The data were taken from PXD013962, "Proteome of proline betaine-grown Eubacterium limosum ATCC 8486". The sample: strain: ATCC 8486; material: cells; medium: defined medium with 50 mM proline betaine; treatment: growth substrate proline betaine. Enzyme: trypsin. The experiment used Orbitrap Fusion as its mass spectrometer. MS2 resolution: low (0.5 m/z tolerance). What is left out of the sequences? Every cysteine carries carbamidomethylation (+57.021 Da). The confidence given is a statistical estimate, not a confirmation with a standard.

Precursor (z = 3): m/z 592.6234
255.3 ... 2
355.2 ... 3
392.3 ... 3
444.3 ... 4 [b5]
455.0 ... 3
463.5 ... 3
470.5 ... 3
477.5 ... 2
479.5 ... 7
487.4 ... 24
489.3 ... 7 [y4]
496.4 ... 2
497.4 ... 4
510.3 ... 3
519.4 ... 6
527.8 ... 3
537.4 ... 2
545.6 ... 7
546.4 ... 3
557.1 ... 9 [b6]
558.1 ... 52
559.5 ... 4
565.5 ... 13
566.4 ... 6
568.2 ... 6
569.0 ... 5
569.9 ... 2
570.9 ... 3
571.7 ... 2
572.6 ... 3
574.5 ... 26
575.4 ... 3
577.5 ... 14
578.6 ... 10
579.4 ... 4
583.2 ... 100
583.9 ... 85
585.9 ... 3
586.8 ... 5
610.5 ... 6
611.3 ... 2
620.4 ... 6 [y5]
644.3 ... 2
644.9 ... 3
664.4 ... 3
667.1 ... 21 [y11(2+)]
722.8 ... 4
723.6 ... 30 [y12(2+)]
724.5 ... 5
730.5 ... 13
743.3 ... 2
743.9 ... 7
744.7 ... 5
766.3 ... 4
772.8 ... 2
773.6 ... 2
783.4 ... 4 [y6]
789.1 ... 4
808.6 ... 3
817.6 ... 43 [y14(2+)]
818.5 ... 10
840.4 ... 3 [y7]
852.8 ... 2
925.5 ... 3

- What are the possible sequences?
  AAGMLLEHIGYMNEAR (99%)

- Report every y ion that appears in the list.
  y4, y5, y6, y7, y11, y12 and y14.

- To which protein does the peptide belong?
  Isocitrate dehydrogenase (B2M23_14810, A0AAC9W3J3), residues 334 to 349.

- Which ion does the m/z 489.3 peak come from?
  It is y4 at m/z 489.3: the last 4 residues (NEAR), charge 1+.